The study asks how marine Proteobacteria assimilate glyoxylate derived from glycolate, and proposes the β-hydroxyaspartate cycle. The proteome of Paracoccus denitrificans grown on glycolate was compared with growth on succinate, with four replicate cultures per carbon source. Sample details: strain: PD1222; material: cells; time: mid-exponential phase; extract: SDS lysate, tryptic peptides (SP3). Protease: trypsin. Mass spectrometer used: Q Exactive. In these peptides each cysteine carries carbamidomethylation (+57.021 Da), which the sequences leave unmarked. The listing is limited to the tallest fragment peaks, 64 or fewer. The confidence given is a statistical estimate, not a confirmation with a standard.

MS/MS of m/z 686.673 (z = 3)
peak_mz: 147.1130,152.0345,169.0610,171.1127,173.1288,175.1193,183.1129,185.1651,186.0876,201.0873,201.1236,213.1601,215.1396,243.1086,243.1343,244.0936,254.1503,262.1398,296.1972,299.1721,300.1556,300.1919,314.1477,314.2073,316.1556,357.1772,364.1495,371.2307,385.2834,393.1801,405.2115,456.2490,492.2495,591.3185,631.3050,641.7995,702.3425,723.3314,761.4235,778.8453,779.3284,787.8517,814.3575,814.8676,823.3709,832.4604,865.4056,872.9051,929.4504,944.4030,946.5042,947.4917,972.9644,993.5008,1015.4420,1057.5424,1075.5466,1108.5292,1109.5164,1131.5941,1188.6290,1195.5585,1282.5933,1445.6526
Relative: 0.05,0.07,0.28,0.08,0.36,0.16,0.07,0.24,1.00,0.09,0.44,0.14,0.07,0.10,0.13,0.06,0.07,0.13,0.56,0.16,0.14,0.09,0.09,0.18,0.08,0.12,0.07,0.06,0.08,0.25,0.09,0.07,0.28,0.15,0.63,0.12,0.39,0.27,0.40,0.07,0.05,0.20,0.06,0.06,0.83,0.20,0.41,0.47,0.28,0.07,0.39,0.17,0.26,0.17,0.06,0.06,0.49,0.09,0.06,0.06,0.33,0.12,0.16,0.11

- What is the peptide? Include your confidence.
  {"LSLVAEYSSDKYAPETER": "confident, 99%"}

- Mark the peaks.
  171.1127 int. VA | 173.1288 a2 | 175.1193 y1 | 183.1129 b2-H2O | 185.1651 int. LV-CO | 201.0873 int. AE | 201.1236 b2 | 213.1601 int. LV | 296.1972 b3-H2O | 300.1556 int. VAE | 300.1919 int. SLV | 314.2073 b3 | 316.1556 y5 2+ | 364.1495 int. AEY | 371.2307 int. SLVA | 405.2115 y3 | 631.3050 y5 | 641.7995 y11 2+ | 702.3425 y6 | 723.3314 y12 2+ | 778.8453 y13-H2O 2+ | 787.8517 y13 2+ | 823.3709 y14 2+ | 865.4056 y7 | 872.9051 y15 2+ | 929.4504 y16 2+ | 972.9644 y17 2+ | 993.5008 y8 | 1108.5292 y9 | 1195.5585 y10 | 1282.5933 y11 | 1445.6526 y12
Probable second peptide in the scan: GQIENAGLVVMDK, 2+, precursor 687.36. Ions: 147.1130 y1 | 186.0876 b2 | 262.1398 y2 | 299.1721 b3 | 393.1801 y3 | 492.2495 y4 | 591.3185 y5 | 761.4235 y7 | 832.4604 y8 | 946.5042 y9 | 1075.5466 y10 | 1188.6290 y11